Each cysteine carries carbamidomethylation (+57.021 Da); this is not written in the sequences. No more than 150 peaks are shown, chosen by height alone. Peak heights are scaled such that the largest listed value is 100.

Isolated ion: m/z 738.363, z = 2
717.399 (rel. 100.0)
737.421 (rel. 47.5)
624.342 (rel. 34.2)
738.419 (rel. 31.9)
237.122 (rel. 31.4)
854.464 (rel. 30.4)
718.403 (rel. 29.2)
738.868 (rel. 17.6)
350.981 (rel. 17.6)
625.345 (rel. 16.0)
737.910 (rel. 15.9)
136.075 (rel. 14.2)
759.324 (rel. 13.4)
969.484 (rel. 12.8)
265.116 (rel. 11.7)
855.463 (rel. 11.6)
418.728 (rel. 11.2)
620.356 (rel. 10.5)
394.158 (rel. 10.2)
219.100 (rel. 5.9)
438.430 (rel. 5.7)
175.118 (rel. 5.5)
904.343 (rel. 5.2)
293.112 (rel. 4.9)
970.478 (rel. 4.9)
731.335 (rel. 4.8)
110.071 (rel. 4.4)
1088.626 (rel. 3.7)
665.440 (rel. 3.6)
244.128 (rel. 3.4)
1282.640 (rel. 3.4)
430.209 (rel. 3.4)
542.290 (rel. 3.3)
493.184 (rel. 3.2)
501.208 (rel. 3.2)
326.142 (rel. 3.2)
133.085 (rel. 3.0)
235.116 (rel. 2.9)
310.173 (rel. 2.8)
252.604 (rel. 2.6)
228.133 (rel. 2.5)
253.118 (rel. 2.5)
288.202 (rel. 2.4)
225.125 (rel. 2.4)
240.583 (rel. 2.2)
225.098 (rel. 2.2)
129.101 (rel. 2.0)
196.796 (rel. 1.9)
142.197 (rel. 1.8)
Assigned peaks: y1 +R 175.12; y2 +I 288.20; y6 717.40; y7 +H 854.46; y8 +D 969.48; b2 +TY 265.12; b3 +E 394.16; b6 +LDH 759.32; a2 237.12; a6 731.34; int HP 235.12; int YE 293.11; int PGFQ 430.21; immonium H 110.07; immonium Y 136.08; y6 M+1 718.40; y7 M+1 855.46
Likeliest peptide: TYELDHPGFQIR
Confidence: 99%
Formula: C67H98N18O20; Calculated monoisotopic mass: 1474.7205 Da; Share of listed intensity explained: 51%; Bonds covered: 7 of 11; Neutral mass: 1474.711 Da; Residues the ladder does not order: T1-Y2, P7-Q10

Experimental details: The sample was prepared from Homo sapiens. MS2 fragmentation method: HCD.